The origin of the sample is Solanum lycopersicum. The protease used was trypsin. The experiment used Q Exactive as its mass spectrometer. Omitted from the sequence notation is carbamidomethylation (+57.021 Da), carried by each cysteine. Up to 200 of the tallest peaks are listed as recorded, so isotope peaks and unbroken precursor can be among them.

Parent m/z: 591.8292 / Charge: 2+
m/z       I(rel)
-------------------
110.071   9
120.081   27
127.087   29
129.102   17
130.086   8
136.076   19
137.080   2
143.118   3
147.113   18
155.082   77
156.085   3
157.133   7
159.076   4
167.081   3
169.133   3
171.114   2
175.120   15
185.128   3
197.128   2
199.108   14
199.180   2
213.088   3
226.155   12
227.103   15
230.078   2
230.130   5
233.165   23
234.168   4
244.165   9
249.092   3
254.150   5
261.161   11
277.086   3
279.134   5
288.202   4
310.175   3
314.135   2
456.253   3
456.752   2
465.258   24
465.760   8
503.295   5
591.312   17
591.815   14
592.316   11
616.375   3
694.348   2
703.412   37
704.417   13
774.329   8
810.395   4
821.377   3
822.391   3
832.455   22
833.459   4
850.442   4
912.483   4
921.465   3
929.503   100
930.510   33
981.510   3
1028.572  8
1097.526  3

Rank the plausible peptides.
* GPVPESITNLR	very high

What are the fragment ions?
a2 127.087, b2 155.082, b2 iso1 156.085, PV-CO internal 169.133, y1 175.120, PV internal 197.128, PE-CO internal 199.108, a3 226.155, PE internal 227.103, b3 254.150, y2 288.202, PES internal 314.135, y8-H2O²⁺ 456.253, y8-H2O²⁺ iso1 456.752, y8²⁺ 465.258, y8²⁺ iso1 465.760, y4 503.295, y5 616.375, y6 703.412, y6 iso1 704.417, y7 832.455, y7 iso1 833.459, y8-NH3 912.483, y8 929.503, y8 iso1 930.510, y9 1028.572

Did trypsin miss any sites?
Missed sites: 0.